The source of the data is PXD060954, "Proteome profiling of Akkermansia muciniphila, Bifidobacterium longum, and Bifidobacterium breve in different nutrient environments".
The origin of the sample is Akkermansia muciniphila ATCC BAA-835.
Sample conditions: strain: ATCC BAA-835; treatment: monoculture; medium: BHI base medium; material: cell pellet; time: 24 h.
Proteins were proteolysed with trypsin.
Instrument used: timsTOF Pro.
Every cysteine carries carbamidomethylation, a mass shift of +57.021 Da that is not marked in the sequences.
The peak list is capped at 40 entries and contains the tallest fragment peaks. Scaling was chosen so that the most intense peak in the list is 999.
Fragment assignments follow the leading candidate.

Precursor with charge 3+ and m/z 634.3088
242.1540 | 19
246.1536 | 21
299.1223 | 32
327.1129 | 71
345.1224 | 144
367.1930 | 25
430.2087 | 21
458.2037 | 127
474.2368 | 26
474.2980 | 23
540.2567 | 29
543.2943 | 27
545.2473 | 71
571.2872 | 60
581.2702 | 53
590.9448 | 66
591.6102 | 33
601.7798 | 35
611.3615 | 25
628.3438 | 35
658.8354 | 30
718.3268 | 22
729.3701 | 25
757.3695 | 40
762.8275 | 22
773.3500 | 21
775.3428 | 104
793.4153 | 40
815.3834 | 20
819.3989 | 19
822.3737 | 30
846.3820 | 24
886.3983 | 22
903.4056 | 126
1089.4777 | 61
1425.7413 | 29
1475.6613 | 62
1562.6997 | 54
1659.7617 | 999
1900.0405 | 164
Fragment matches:
246.1536 → y2 +AR
581.2702 → y5 +YGD
718.3268 → y6 +H
775.3428 → y7 +G
846.3820 → y8 +A
903.4056 → y9 +G
1089.4777 → y10 +W
545.2473 → y10^2
601.7798 → y11^2 +I
1475.6613 → y13 +CI
1562.6997 → y14 +S
1659.7617 → y15 +P
242.1540 → b2 +IQ
773.3500 → y14-NH3^2
327.1129 → int. PSC-H2O
345.1224 → int. PSC
458.2037 → int. PSCI
474.2368 → int. SCII
571.2872 → int. PSCII
757.3695 → int. PSCIIW
Best hit: IQPSCIIWGAGHYGDAR [high]
Mods: only the fixed ones
Formula: C84H125N25O24S
Calculated monoisotopic mass: 1899.9050 Da
Precursor error: -0.2 ppm
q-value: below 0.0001
Source protein: alpha-L-fucosidase (Amuc_0392, B2UNB9)
Order not shown by the fragments: I1-Q2, C5-I6, Y13-D15, A16-R17